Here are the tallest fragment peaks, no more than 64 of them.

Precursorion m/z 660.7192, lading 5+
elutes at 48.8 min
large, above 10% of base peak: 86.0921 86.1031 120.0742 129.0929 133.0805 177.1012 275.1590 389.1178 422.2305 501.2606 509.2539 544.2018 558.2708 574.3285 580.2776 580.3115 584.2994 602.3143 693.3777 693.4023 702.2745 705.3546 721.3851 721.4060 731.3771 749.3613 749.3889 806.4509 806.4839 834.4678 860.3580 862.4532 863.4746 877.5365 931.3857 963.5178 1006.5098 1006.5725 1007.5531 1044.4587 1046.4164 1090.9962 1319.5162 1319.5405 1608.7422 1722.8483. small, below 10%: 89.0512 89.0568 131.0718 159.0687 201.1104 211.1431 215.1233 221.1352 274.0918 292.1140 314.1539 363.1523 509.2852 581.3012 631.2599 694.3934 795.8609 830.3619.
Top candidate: RVSSATFITGDDDKDLASADDIEALIASFGAK
Confidence: probable
PTMs: none
Calculated monoisotopic mass: 3298.6205 Da
Error: -18.4 ppm
Measured neutral mass: 3298.560 Da
Order not fixed by the main ion series: R1-T6, I8-T9, G10-D15, L16-D21, E23-A24, A27-K32
Identified fragments:
| m/z | ion |
|---|---|
| 749.39 | b7 |
| 580.31 | y6 |
| 602.31 | b6 |
| 806.48 | y8 |
| 1608.74 | b15 |
| 1091.00 | b21^2+ |
| 574.33 | a6 |
| 1006.57 | y10 |
| 963.52 | b9 |
| 693.40 | y7 |
| 731.38 | b7-H2O |
| 795.86 | b15-H2O^2+ |

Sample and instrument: Sample details: organism: Helicobacter pylori. The proteins underwent trypsin digestion.